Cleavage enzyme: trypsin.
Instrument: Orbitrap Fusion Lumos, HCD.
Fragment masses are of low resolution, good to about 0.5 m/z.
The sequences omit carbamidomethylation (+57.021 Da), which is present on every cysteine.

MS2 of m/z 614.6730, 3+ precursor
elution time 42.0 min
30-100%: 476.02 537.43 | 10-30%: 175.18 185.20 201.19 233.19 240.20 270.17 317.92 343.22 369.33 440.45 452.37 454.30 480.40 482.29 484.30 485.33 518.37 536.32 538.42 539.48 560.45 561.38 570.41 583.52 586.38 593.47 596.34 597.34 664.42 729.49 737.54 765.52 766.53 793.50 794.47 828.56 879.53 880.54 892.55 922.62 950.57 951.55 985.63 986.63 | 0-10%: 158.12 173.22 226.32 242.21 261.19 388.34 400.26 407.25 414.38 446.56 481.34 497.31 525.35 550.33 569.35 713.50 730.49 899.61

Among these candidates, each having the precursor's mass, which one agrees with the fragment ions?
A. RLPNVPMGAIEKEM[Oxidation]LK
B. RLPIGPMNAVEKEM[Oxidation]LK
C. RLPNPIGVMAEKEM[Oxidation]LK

B fits best. Match counts for b and y ions: 8 for A, 19 for B and 7 for C.

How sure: secure, 99%
Explained peaks: 242.21 -> a2 or y2-H2O, 270.17 -> b2, 317.92 -> b6^2, 407.25 -> y3, 440.45 -> b8^2, 452.37 -> a4, 476.02 -> b9^2, 480.40 -> b4, 481.34 -> b4+i, 482.29 -> y8^2, 518.37 -> y4-H2O, 525.35 -> b10^2 or y14^3, 536.32 -> y4, 537.43 -> b5, 538.42 -> b5+i, 664.42 -> y5, 737.54 -> a7, 765.52 -> b7, 766.53 -> b7+i, 793.50 -> y6, 794.47 -> y6+i, 879.53 -> b8, 880.54 -> b8+i, 892.55 -> y7, 950.57 -> b9, 951.55 -> b9+i